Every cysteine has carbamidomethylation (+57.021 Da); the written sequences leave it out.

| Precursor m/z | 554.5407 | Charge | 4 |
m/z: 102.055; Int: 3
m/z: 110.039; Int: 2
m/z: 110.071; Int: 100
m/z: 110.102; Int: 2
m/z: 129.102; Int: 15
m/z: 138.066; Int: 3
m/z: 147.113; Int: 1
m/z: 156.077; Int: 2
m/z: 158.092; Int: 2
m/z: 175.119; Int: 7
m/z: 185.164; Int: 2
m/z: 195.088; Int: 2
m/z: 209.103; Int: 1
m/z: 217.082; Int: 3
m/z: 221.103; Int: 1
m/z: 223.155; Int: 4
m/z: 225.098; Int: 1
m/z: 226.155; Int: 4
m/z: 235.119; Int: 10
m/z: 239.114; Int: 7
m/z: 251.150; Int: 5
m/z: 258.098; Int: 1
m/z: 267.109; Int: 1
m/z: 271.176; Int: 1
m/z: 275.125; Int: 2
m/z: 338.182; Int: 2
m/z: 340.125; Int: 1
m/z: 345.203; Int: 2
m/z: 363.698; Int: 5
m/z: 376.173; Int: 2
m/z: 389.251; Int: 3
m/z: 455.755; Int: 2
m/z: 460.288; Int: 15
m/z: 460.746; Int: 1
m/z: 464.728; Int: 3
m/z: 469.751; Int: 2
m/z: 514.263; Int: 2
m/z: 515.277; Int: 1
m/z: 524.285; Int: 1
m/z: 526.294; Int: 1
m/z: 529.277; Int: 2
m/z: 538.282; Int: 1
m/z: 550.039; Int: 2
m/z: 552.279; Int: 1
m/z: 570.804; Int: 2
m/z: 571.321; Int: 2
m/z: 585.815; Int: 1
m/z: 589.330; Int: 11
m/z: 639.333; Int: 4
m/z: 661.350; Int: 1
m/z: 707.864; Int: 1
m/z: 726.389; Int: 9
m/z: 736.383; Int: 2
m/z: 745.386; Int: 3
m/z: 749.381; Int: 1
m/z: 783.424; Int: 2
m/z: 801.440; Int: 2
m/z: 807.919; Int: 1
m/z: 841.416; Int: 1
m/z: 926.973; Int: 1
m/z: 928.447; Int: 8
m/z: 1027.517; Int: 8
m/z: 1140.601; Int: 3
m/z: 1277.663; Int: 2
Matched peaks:
* 102.055 = immonium E
* 110.071 = immonium H
* 158.092 = y1-NH3
* 175.119 = y1
* 221.103 = TH-H2O internal
* 223.155 = HL-CO internal
* 226.155 = PK internal
* 235.119 = b2
* 239.114 = TH internal
* 251.150 = HL internal
* 267.109 = HE internal
* 271.176 = y2-NH3
* 275.125 = HH internal
* 338.182 = THV internal
* 340.125 = SDH internal
* 345.203 = b3-H2O
* 363.698 = y6 2+
* 376.173 = THH internal
* 389.251 = y3
* 460.288 = y4
* 460.746 = b8-H2O 2+
* 464.728 = y8 2+
* 469.751 = b8 2+
* 514.263 = y9 2+
* 529.277 = b9-H2O 2+
* 538.282 = b9 2+
* 550.039 = prec-H2O 4+
* 570.804 = y10 2+
* 571.321 = y5-H2O
* 585.815 = b10-H2O 2+
* 589.330 = y5
* 639.333 = y11 2+
* 707.864 = y12 2+
* 726.389 = y6
* 736.383 = b13-H2O 2+
* 745.386 = b13 2+
* 749.381 = y13-H2O 2+
* 783.424 = b7-H2O
* 801.440 = b7
* 807.919 = y14 2+
* 841.416 = y7
* 926.973 = y16 2+
* 928.447 = y8
* 1027.517 = y9
* 1140.601 = y10
* 1277.663 = y11
Potential peptides:
#1 HPKTHVTHHLVSDHEATLR [0.99]
Formula: C96H151N33O28 | Calculated monoisotopic mass: 2214.1406 Da | Mass error: -3.1 ppm | Backbone bonds with an ion: 14 of 18 | Stretches of unproven order: H1-P2, T4-H5, V6-T7, T17-L18

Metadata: Species: Homo sapiens. Sample conditions: strain: EBV-transformed B-lymphoblastoid cell line; material: cells; medium: RPMI with 10% fetal calf serum; extract: HLA-DQ bound peptides, anti-DQ affinity purification and acid elution; method: nano-LC C18, Q Exactive data-dependent acquisition, positive mode. Fragmentation method: HCD.